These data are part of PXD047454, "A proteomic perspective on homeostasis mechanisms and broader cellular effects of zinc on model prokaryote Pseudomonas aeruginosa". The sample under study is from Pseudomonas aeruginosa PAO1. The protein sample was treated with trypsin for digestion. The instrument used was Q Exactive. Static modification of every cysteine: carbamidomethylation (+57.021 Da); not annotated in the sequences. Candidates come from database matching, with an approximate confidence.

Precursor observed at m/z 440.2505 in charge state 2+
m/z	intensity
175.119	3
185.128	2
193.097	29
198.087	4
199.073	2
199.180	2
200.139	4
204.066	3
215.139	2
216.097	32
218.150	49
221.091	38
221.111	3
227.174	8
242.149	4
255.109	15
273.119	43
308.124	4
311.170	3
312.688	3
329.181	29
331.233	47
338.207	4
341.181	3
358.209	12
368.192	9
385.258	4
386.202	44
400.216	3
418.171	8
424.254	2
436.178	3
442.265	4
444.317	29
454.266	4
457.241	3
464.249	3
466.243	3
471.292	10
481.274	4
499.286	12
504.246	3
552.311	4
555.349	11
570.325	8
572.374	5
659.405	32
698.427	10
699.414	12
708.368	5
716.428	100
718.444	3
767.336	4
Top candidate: YGSQILAK
Conf.: near certain
Mods: none
Theoretical neutral mass: 878.4862 Da
Precursor error: +0.3 ppm
Explained intensity: 79%
Bond coverage: 6 of 7
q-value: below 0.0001
From protein: Small ribosomal subunit protein uS7 (rpsG, Q9HWD1)
Protein's organism: Pseudomonas aeruginosa
Neutral mass: 878.486 Da
Assignments:
175.119	3	?
185.128	2	LA internal
193.097	29	a2
198.087	4	SQ-H2O internal
199.073	2	?
199.180	2	IL-CO internal
200.139	4	y2-H2O
204.066	3	?
215.139	2	?
216.097	32	SQ internal
218.150	49	y2
221.091	38	b2
221.111	3	?
227.174	8	IL internal
242.149	4	QI internal
255.109	15	GSQ-H2O internal
273.119	43	GSQ internal
308.124	4	b3
311.170	3	SQI-H2O internal
312.688	3	?
329.181	29	SQI internal
331.233	47	y3
338.207	4	?
341.181	3	?
358.209	12	?
368.192	9	?
385.258	4	?
386.202	44	GSQI internal
400.216	3	?
418.171	8	b4-H2O
424.254	2	?
436.178	3	b4
442.265	4	SQIL internal
444.317	29	y4
454.266	4	?
457.241	3	?
464.249	3	?
466.243	3	?
471.292	10	?
481.274	4	?
499.286	12	?
504.246	3	?
552.311	4	?
555.349	11	y5-NH3
570.325	8	?
572.374	5	y5
659.405	32	y6
698.427	10	?
699.414	12	?
708.368	5	?
716.428	100	y7
718.444	3	?
767.336	4	?